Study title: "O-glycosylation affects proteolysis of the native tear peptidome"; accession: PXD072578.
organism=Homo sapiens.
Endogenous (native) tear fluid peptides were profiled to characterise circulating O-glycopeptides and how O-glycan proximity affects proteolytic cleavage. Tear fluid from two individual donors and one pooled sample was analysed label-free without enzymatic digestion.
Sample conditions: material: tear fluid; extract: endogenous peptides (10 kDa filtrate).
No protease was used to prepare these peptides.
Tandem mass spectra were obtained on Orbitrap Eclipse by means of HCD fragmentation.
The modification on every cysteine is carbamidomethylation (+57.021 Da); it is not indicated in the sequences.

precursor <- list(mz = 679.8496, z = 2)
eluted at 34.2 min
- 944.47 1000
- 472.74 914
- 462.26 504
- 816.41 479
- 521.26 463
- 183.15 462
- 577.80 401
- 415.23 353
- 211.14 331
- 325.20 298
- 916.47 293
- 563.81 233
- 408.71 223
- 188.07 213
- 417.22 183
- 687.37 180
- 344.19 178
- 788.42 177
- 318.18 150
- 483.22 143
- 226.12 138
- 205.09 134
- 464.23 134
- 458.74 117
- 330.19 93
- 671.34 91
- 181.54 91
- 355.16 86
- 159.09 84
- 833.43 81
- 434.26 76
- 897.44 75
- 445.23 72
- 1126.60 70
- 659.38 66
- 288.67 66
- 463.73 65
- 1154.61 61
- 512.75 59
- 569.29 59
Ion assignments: Imm-W = 159.09 | y1 = 205.09 | internal-PQ = 226.12 | y2 = 318.18 | b3 = 325.20 | b6²⁺ = 344.19 | internal-PQE = 355.16 | b7²⁺ = 408.71 | y3 = 415.23 | a4 = 434.26 | b4-NH3 = 445.23 | b4 = 462.26 | b8-H2O²⁺ = 463.73 | b8-NH3²⁺ = 464.23 | b8²⁺ = 472.74 | internal-PQEQ = 483.22 | b9-NH3²⁺ = 512.75 | b9²⁺ = 521.26 | b10-NH3²⁺ = 569.29 | b10²⁺ = 577.80 | precursor-NH3²⁺ = 671.34 | b6 = 687.37 | a7 = 788.42 | b7 = 816.41 | y7 = 897.44 | a8 = 916.47 | b8 = 944.47 | a10 = 1126.60 | b10 = 1154.61
Potential peptides: {"PARHPQEQPLW": "99%"}
Theoretical neutral mass: 1357.6891 Da; Mass error: -3.3 ppm; Intensity explained: 78%; Cleavages seen: 7 of 10; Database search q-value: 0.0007; Source protein: Proline-rich protein 4 (PRR4, Q16378); Position in protein: 124-134; Neutral mass: 1357.685 Da